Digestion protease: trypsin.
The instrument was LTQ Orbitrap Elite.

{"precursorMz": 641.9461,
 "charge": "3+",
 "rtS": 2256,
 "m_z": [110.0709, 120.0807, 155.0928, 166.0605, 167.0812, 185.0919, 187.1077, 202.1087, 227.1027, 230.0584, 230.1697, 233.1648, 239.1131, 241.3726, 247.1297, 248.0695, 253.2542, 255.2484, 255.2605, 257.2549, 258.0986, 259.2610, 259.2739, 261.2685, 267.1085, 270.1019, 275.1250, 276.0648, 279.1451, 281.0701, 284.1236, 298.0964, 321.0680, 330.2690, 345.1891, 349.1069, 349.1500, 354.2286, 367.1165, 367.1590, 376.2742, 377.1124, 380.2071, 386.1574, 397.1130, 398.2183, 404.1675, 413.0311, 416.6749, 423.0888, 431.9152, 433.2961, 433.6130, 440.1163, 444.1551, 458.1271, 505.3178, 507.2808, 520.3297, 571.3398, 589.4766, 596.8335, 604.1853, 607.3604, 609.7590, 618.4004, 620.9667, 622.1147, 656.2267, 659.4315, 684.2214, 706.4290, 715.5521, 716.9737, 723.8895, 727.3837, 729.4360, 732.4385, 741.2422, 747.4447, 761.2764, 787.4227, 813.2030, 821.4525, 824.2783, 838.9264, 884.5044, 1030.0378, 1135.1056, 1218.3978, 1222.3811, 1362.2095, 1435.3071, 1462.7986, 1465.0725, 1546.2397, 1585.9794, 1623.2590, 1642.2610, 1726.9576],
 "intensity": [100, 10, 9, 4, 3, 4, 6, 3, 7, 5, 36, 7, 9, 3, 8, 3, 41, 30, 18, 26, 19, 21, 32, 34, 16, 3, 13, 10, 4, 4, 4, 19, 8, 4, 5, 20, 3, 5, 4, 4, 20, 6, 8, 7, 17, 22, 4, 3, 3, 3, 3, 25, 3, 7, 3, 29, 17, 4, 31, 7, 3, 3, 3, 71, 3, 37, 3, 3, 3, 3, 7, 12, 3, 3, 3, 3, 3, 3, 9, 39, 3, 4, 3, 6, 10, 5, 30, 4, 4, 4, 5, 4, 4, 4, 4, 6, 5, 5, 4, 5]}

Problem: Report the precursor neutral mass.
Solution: Subtract 1.00728 from the m/z and multiply the result by 3: 1922.816 Da.

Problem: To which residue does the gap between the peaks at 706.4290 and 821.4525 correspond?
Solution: The spacing comes out at 115.0235. That corresponds to aspartate (D), residue mass 115.0269.

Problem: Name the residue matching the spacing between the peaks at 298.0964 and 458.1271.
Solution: They sit 160.0307 apart, and that matches cysteine (C) with carbamidomethylation (residue mass 160.0306).

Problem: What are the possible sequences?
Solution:
1. HC(+57.02)C(+57.02)PEGTTC(+57.02)DVSSGK(+229.16) (99%)

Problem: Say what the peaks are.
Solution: 110.07 imm. H; 230.17 intact tag; 270.10 a2; 284.12 internal PEG; 298.10 b2; 376.27 y1; 377.11 internal TC(+57.02)D; 433.30 y2; 440.12 b3-18; 444.16 internal C(+57.02)PEG; 458.13 b3; 520.33 y3; 607.36 y4; 656.23 a5; 684.22 b5; 706.43 y5; 741.24 b6; 821.45 y6; 824.28 b7-18; 1218.40 b10

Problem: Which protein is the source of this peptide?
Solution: Granulins domain-containing protein (MGAL_10B073416, A0A8B6EV71), residues 406 to 420 (shared; other genes: 3).

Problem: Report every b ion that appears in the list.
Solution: b2, b3, b5, b6 and b10.